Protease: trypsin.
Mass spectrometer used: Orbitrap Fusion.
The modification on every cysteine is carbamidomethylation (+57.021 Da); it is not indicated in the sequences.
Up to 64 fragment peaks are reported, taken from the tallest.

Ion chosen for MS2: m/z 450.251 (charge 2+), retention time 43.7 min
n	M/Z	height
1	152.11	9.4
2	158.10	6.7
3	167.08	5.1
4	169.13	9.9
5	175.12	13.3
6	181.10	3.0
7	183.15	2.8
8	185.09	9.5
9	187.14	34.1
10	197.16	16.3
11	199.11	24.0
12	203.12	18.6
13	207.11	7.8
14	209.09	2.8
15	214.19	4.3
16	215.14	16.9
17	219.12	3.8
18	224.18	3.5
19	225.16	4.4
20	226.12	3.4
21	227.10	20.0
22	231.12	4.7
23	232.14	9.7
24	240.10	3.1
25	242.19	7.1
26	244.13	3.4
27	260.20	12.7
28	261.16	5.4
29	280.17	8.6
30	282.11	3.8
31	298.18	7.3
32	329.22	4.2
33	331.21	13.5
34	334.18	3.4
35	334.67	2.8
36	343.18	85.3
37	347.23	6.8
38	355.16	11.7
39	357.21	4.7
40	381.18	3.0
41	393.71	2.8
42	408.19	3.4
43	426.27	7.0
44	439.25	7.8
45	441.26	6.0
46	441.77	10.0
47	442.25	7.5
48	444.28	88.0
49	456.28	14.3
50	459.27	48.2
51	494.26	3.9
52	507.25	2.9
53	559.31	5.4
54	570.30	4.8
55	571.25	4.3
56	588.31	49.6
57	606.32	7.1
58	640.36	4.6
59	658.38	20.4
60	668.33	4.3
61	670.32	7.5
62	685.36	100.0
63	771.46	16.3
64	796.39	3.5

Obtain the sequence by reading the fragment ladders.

From precursor m/z 450.251 and charge 2+, the neutral mass comes to 898.487 Da.

y series, C-terminal end first, starting from the mass of water plus a proton (19.018):
y1 175.12: +156.10 = R
y2 232.14: +57.02 = G
y3 331.21: +99.07 = V
y4 459.27: +128.06 = Q
y5 588.31: +129.04 = E
y6 685.36: +97.05 = P
Taking the last y ion from MH+ leaves 214.13 = a mass that would fit L/I + T

Partial sequence: [214.13 Da]PEQVGR.

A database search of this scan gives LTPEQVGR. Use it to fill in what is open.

- LT: calculated 214.132, observed 214.13
The whole peptide comes to 898.487 Da, against 898.487 measured.

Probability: 99%
Explained peaks:
m/z 175.12: y1
m/z 181.10: int(TP-H2O)
m/z 187.14: a2
m/z 199.11: int(TP)
m/z 209.09: int(PE-H2O)
m/z 215.14: b2
m/z 227.10: int(PE)
m/z 232.14: y2
m/z 331.21: y3
m/z 334.18: y6-H2O++
m/z 334.67: y6-NH3++
m/z 343.18: y6++
m/z 355.16: int(PEQ)
m/z 393.71: y7++
m/z 441.26: y4-H2O
m/z 459.27: y4
m/z 570.30: y5-H2O
m/z 588.31: y5
m/z 668.33: y6-NH3
m/z 685.36: y6
Likely co-fragmented peptide: KIVDPSIK, 2+, precursor 450.28. Ions: b2 242.19, y2 260.20, y3 347.23, y4 444.28, b4 456.28, y5 559.31, b6 640.36, y6 658.38, y7 771.46